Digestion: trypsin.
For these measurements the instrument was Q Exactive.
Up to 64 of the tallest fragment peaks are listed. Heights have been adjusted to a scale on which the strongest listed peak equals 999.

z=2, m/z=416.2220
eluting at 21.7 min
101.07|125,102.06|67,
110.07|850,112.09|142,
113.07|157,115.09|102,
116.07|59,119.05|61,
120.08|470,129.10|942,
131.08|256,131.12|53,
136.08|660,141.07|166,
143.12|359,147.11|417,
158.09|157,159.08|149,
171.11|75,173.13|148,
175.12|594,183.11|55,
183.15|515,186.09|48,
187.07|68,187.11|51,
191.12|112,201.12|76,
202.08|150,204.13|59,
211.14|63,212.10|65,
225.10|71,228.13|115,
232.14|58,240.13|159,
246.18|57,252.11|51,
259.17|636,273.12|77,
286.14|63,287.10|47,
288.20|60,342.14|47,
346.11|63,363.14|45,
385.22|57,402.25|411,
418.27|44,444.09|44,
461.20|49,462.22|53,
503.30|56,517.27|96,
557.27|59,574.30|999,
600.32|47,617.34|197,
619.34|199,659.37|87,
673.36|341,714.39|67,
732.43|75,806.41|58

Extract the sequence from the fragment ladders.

Precursor at m/z 416.2220 and 2+, hence neutral mass 830.429 Da.

y ions: C-terminus first, starting mass water plus a proton (19.018):
y1 175.12: +156.10 = R
y2 288.20: +113.08 = L/I
y3 402.25: +114.05 = N
y4 517.27: +115.02 = D
y5 574.30: +57.03 = G
y6 673.36: +99.06 = V
Gap from the last y ion to MH+: 158.08 = possibly A + S, or G + T (order not shown)

What the steps support is [158.08]VGDNLR; they leave the rest open. Each L may be isoleucine.

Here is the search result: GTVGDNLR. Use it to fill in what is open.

158.08 = GT (calculated 158.069)
Calculated mass 830.425 Da; observed 830.429 Da.

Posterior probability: 99%
Peak annotations: y1 +R = 175.12; y2 +L = 288.20; y3 +N = 402.25; y4 +D = 517.27; y5 +G = 574.30; y6 +V = 673.36; b2 +GT = 159.08; y1-NH3 = 158.09; y3-NH3 = 385.22; y5-NH3 = 557.27; b2-H2O = 141.07; b3-H2O = 240.13; a2 = 131.08; internal-GDN = 287.10; Imm-R-NH3 = 112.09